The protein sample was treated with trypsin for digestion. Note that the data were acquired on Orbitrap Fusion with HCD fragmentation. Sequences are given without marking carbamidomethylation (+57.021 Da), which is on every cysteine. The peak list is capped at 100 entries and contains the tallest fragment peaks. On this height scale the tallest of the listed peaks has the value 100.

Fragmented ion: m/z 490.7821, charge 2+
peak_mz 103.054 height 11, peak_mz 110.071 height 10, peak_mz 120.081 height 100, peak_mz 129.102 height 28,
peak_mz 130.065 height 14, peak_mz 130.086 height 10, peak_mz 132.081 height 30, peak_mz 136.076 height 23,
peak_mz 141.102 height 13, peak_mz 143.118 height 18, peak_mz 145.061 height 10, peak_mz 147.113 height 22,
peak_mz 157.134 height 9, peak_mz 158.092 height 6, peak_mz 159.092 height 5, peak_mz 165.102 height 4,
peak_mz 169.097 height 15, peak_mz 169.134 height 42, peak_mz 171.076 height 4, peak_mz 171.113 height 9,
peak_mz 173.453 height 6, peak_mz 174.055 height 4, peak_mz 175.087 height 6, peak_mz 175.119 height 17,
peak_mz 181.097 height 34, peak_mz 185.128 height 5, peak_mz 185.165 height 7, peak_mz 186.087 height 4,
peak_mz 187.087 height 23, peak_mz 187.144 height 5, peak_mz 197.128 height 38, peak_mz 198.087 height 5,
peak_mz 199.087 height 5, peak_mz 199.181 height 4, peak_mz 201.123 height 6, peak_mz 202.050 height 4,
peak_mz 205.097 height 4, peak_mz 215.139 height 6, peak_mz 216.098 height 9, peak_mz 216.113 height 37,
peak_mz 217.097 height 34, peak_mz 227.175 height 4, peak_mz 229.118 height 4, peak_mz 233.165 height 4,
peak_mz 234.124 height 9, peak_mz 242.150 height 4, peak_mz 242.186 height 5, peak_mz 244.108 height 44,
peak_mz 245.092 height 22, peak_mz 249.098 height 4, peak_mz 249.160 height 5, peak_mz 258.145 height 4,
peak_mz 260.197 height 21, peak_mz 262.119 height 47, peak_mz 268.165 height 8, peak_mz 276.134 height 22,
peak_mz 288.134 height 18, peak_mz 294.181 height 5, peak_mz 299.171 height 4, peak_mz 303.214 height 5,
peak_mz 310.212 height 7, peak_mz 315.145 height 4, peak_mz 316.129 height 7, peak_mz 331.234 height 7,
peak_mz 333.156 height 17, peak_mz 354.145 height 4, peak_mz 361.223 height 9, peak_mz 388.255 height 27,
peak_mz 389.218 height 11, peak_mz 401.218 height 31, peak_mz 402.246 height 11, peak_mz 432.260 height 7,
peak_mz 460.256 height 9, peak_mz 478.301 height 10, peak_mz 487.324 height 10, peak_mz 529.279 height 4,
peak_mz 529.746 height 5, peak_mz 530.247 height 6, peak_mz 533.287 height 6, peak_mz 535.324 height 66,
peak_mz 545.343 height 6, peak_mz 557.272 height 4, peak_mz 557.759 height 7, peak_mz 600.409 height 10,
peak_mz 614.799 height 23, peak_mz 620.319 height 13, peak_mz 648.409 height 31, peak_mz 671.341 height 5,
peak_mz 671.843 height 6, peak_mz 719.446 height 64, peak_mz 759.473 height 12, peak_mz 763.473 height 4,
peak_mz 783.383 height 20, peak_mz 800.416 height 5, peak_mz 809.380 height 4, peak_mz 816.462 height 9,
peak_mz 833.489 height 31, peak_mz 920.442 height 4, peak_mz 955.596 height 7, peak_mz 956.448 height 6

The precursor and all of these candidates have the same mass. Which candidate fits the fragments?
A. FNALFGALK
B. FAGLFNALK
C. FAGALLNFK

Answer: A, FNALFGALK.

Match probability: 99%
Identified fragments:
y1	147.113
y2	260.197
y3	331.234
y4	388.255
y5	535.324
y5^2	268.165
y6	648.409
y7	719.446
y8	833.489
b2	262.119
b3	333.156
y1-18	129.102
y1-17	130.086
y2-18	242.186
y8-17	816.462
b2-18	244.108
b2-17	245.092
b3-18	315.145
b3-17	316.129
a2	234.124
GAL internal	242.150
FGA internal	276.134
NAL internal	299.171
ALFG internal	389.218
imm F	120.081
Likely interfering peptide: SGALLAPVTLLEKR (3+, m/z 489.97): b2 145.061, y1 175.119, b3 216.098, y2 303.214, y4 545.343, y6 759.473, y8 955.596